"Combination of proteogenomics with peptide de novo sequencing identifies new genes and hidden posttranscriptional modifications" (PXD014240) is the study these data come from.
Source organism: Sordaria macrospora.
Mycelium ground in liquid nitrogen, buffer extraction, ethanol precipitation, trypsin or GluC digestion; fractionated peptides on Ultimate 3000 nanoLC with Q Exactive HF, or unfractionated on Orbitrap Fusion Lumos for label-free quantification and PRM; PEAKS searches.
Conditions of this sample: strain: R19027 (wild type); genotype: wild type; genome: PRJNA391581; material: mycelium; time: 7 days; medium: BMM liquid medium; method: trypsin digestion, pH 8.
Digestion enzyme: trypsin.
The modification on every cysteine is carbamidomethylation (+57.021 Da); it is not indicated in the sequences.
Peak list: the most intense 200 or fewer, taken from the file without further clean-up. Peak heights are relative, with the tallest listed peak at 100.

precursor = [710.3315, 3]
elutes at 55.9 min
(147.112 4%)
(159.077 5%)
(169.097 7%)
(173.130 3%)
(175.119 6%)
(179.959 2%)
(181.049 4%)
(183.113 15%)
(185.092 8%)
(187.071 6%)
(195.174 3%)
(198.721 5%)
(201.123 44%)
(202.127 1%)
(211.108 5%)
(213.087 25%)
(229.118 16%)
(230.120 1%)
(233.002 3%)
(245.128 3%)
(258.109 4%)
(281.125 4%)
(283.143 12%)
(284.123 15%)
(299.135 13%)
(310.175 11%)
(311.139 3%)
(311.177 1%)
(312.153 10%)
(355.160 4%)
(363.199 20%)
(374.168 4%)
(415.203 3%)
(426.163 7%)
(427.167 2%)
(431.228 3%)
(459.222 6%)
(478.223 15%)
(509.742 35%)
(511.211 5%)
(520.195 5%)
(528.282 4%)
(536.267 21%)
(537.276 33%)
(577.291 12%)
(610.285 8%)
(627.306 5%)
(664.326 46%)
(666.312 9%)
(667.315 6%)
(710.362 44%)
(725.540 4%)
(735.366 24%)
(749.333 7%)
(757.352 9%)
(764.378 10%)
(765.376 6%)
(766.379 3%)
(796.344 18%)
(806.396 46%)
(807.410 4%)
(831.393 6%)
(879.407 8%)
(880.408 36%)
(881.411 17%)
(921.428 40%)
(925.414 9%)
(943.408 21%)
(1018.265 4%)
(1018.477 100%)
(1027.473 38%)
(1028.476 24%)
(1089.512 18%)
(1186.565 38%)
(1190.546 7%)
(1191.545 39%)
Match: ADPSNPDVFPAPDAASVDTSR, high, 99%
Modified residues: none | Molecular formula: C90H137N25O35 | Precursor mass error: +0.8 ppm | Cleavages seen: 14 of 20 | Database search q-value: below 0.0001 | Taxon: Sordaria macrospora
Matched peaks: 175.119 is y1 +R; 363.199 is y3 +TS; 478.223 is y4 +D; 577.291 is y5 +V; 664.326 is y6 +S; 735.366 is y7 +A; 806.396 is y8 +A; 921.428 is y9 +D; 1018.477 is y10 +P; 509.742 is y10^2; 1089.512 is y11 +A; 1186.565 is y12 +P; 187.071 is b2 +AD; 284.123 is b3 +P; 796.344 is b8; 943.408 is b9 +F; 245.128 is y2-NH3; 1190.546 is b12-H2O; 159.077 is a2; 169.097 is int PA; 185.092 is int PS; 213.087 is int DP; 258.109 is int DAA; 281.125 is int PSN-H2O; 299.135 is int PSN; 312.153 is int PDV; 355.160 is int APDA; 459.222 is int PDVF; 511.211 is int PSNPD; 610.285 is int PSNPDV